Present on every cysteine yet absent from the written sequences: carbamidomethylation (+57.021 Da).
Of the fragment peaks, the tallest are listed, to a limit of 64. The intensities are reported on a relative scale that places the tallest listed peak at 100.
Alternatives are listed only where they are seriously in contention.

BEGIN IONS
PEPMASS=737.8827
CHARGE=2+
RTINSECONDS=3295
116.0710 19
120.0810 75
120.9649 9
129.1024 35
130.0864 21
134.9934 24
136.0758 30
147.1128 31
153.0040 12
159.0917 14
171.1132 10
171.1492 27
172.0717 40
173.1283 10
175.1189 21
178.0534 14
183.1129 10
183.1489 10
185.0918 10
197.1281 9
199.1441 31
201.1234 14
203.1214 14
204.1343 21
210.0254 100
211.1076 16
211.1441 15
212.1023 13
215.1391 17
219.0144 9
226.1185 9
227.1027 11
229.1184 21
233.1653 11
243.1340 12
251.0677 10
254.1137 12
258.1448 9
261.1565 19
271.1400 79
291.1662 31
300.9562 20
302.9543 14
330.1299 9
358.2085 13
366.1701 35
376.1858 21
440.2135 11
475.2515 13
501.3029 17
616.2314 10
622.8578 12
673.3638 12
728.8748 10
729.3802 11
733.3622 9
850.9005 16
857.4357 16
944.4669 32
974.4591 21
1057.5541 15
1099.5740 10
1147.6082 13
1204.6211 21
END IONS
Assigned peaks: [(147.1128, "y1 +K"), (204.1343, "y2 +G"), (291.1662, "y3 +S"), (501.3029, "y5 +PL"), (1099.5740, "y10"), (673.3638, "y12^2+ +VF"), (229.1184, "b2 +(+42.01)-SV"), (376.1858, "b3 +F"), (974.4591, "b8"), (129.1024, "y1-H2O"), (130.0864, "y1-NH3"), (211.1076, "b2-H2O"), (366.1701, "b6-NH3^2+"), (201.1234, "a2"), (728.8748, "parent-H2O^2+"), (258.1448, "LSG internal"), (120.0810, "imm. F"), (729.3802, "parent-H2O^2+ isotope")]
Sequence: (+42.01)-SVFSERPEPLSGK
Reliability: 99%
Modifications: acetylation on the N-terminus
Calculated monoisotopic mass: 1473.7464 Da
Mass error: +3.0 ppm
Intensity explained: 32%
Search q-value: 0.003
Source protein: Sugar phosphate phosphatase (PLOB_00029422, A0ABN8NYS5)
Location: 2-14
Observed mass: 1473.751 Da
Order not shown by the fragments: S4-E8, P9-L10

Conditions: The sample is from Porites lobata. Sample conditions: material: coral fragment; extract: host S9 post-mitochondrial protein fraction, tryptic digest. The protease here was trypsin. Instrument: Q Exactive; fragmentation: HCD.